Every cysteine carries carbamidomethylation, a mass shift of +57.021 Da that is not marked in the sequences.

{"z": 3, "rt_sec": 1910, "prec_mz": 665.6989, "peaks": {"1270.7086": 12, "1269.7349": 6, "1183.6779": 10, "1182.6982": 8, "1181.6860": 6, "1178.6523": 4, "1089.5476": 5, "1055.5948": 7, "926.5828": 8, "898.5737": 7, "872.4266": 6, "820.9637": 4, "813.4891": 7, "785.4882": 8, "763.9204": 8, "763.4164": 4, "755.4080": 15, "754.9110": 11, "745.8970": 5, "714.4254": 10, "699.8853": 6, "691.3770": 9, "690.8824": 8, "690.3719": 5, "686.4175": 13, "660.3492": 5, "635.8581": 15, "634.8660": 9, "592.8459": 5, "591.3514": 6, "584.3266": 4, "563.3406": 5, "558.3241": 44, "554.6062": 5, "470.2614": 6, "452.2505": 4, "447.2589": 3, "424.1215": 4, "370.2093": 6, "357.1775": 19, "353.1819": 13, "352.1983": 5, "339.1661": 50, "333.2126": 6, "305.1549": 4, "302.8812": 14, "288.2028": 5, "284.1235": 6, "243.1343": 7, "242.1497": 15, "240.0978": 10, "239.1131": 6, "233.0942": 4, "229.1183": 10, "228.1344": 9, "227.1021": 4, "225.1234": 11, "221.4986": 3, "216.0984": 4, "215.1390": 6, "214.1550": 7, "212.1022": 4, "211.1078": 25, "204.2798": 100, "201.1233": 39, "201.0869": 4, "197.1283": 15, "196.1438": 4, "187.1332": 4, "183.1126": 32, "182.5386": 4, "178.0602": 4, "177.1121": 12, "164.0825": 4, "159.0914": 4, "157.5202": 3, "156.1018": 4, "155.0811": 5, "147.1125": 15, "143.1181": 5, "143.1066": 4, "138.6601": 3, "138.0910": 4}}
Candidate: EVQLQESGPELVKPGASVK (good, 85%)
Formula: C87H147N23O30
Monoisotopic mass: 1994.0684 Da
Precursor mass error: +3.2 ppm
Explained intensity: 40%
Neutral mass: 1994.075 Da
Fragment matches:
y1+ +K 147.1125
y3+ +SV 333.2126
y6+ +PGA 558.3241
y7+ +K 686.4175
y8+ +V 785.4882
y9+ +L 898.5737
y12+ +GPE 1181.6860
y12++ 591.3514
y13++ +S 634.8660
y15++ +QE 763.4164
b2+ +EV 229.1183
b3+ +Q 357.1775
b4+ +L 470.2614
y14-H2O++ 690.3719
y15-NH3++ 754.9110
b2-H2O+ 211.1078
b3-H2O+ 339.1661
b4-H2O+ 452.2505
a2+ 201.1233
internal-GAS 216.0984
internal-GPE 284.1235
internal-QLQ 370.2093
y15-NH3++ isotope 755.4080
y15++ isotope 763.9204
y12+ isotope 1182.6982

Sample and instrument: organism=Mus musculus. Sample details: genotype: wild type; treatment: IgG control pull-down. Digest: trypsin. Instrument: Q Exactive; fragmentation: HCD.